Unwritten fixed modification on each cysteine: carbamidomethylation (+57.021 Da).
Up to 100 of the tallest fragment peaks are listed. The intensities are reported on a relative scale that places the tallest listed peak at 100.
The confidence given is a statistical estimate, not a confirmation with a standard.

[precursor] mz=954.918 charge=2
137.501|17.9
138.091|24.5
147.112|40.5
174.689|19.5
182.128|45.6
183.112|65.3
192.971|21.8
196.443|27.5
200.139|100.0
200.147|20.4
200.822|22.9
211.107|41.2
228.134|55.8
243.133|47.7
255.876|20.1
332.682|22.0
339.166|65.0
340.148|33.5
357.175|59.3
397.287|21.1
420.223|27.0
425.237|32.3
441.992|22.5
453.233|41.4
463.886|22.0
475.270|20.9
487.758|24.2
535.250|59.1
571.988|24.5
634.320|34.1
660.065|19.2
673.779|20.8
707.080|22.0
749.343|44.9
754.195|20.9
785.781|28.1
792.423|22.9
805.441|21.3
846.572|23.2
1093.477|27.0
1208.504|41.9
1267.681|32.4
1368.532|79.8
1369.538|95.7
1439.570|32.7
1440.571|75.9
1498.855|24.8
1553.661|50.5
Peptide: QVELACDSQEDVDSWK (confidence 0.99)
Monoisotopic mass: 1907.8207 Da
Intensity explained: 53%
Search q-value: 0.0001
Source protein: Dynamin-2 (DNM2, A0A671YUL6)
Observed mass: 1907.821 Da
Stretches of unproven order: Q1-V2, S8-E10, S14-W15
Ion assignments:
147.112  y1
420.223  y3
535.250  y4
634.320  y5
749.343  y6
1093.477  y9
1208.504  y10
1368.532  y11
1439.570  y12
228.134  b2
357.175  b3
211.107  b2-NH3
339.166  b3-H2O
340.148  b3-NH3
453.233  b4-NH3
200.139  a2
243.133  internal EL
1369.538  y11 M+1

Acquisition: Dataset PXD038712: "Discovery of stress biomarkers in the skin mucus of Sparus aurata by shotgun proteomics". Biological source: Sparus aurata. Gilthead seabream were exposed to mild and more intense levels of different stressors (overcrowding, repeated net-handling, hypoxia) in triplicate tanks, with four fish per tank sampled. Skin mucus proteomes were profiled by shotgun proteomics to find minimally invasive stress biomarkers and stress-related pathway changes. The sample: material: skin mucus; treatment: hypoxia. The protease used was trypsin. Data acquired on Q Exactive.